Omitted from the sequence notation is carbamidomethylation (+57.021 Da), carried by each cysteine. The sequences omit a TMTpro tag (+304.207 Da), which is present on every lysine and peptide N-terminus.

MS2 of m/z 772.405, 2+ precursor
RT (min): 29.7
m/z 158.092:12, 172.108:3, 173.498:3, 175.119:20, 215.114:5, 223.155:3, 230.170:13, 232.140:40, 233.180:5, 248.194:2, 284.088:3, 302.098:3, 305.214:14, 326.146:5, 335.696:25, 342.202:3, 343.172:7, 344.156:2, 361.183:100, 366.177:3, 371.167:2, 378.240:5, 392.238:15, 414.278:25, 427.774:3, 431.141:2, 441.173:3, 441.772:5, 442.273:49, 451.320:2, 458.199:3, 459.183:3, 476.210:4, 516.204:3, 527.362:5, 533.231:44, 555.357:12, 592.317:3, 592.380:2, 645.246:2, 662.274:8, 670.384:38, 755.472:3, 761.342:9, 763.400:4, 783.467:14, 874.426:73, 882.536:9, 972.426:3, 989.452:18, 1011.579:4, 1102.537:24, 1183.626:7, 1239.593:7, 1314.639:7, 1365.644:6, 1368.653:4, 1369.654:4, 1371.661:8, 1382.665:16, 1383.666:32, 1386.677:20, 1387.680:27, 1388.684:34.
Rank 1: HIDLVEGDEGR, 99%
Mods: only the fixed ones
Formula: C59[13C]7H107N17[15N]2O23
Theoretical neutral mass: 1542.7963 Da
Matched intensity: 69%
Bonds covered: 10 of 10
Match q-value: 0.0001
Species: Rattus norvegicus
Precursor neutral mass: 1542.795 Da
Stretches of unproven order: none
Peak labels: 158.092 (y1-NH3), 175.119 (y1), 215.114 (y2-NH3), 232.140 (y2), 284.088 (internal EGD-H2O), 302.098 (internal EGD), 305.214 (cleaved tag), 342.202 (internal IDL), 343.172 (y3-H2O), 344.156 (y3-NH3), 361.183 (y3), 414.278 (a1), 431.141 (internal EGDE), 441.772 (b5++), 442.273 (b1), 458.199 (y4-H2O), 459.183 (y4-NH3), 476.210 (y4), 516.204 (y5-NH3), 527.362 (a2), 533.231 (y5), 555.357 (b2), 592.317 (b8++), 645.246 (y6-NH3), 662.274 (y6), 670.384 (b3), 755.472 (a4), 761.342 (y7), 763.400 (p-H2O++), 783.467 (b4), 874.426 (y8), 882.536 (b5), 972.426 (y9-NH3), 989.452 (y9), 1011.579 (b6), 1102.537 (y10), 1183.626 (b8)

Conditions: Source organism: Rattus norvegicus. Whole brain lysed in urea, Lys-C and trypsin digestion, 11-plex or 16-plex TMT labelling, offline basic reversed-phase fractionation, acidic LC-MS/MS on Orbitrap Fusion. Proteins were cut into peptides with trypsin. Mass spectrometer: Orbitrap Fusion. Fragmentation method: HCD.